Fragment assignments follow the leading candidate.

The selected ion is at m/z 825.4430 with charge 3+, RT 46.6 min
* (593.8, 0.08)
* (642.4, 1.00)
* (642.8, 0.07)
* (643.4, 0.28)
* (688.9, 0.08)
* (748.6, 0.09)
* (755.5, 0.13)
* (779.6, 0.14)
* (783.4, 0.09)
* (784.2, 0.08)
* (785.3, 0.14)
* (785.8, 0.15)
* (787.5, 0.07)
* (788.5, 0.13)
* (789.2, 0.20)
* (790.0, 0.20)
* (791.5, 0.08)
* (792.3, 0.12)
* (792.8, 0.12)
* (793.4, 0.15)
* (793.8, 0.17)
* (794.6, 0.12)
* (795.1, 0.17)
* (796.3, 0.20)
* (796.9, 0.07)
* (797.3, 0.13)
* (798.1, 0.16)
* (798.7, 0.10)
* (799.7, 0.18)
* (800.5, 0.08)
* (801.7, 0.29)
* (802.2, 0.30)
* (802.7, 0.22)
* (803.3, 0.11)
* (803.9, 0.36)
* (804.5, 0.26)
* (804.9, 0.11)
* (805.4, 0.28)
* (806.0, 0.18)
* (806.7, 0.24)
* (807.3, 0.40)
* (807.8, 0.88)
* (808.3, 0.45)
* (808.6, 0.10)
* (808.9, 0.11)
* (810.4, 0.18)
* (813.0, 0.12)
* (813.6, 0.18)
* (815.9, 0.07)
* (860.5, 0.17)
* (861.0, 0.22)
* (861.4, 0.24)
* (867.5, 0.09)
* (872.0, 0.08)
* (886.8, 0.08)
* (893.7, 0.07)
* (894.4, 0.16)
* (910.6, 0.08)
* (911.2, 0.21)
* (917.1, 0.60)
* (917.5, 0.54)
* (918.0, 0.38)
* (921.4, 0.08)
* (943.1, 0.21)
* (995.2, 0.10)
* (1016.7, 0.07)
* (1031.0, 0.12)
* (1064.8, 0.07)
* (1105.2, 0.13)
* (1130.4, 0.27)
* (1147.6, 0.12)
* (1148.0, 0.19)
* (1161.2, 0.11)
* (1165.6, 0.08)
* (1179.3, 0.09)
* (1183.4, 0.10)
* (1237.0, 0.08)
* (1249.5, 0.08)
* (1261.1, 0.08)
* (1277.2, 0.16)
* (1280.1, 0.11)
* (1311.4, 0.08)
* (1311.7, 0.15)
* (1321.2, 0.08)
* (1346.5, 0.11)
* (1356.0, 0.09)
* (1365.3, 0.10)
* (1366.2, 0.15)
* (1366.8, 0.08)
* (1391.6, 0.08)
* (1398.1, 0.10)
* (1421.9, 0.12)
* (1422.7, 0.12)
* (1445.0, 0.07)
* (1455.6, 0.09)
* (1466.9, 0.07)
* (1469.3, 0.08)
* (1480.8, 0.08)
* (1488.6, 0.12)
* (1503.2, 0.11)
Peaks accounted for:
m/z 642.4: y5
m/z 917.1: b18^2+
m/z 803.9: b16^2+
m/z 860.5: b17^2+
m/z 755.5: y6
m/z 921.4: b9
m/z 688.9: b14^2+
Best hit: QPDVPIVGDAATVLDDLIPEIQR 60%; alternatively none of these 40%
Neutral mass: 2473.307 Da

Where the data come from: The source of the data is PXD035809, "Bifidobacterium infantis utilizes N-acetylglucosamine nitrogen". Species in the dataset: Bifidobacterium longum subsp. infantis and Bifidobacterium longum subsp. infantis ATCC 15697 = JCM 1222 = DSM 20088. Digested with trypsin. The peptides were measured on Orbitrap Fusion. Fragments were measured at unit resolution, so match them within 0.5 m/z.